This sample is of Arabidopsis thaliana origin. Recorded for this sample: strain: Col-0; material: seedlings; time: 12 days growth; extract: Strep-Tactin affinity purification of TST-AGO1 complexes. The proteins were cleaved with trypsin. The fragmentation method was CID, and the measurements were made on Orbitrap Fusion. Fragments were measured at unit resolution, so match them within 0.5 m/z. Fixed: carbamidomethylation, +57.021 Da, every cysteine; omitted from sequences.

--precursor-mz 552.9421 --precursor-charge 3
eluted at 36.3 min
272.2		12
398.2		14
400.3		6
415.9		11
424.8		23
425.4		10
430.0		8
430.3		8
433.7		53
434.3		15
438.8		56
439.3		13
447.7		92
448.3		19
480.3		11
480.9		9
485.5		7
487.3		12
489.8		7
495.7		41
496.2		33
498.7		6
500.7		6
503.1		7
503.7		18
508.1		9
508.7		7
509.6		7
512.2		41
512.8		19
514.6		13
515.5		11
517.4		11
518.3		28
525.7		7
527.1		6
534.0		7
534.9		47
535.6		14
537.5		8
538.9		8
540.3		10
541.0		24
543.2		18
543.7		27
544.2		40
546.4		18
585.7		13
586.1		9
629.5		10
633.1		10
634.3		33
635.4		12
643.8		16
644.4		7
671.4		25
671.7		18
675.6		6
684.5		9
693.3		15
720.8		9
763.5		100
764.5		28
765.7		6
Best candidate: DGPTGRNPVEFSQPR, probability 99%
Calculated monoisotopic mass: 1655.8016 Da
Matched intensity: 43%
Bond coverage: 10 of 14
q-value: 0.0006
Order not fixed by the main ion series: D1-G2, P3-T4, G5-R6, P14-R15
What each peak is: y2 272.2, b8²⁺ 398.2, y3 400.3, b9-H2O²⁺ 438.8, b9²⁺ 447.7, y8²⁺ 480.3, y4 487.3, y13³⁺ 495.7, b10²⁺ 512.2, y9²⁺ 537.5, b11²⁺ 585.7, b12²⁺ 629.5, y5 634.3, y5 iso1 635.4, y11²⁺ 643.8, b13²⁺ 693.3, y6 763.5, y6 iso1 764.5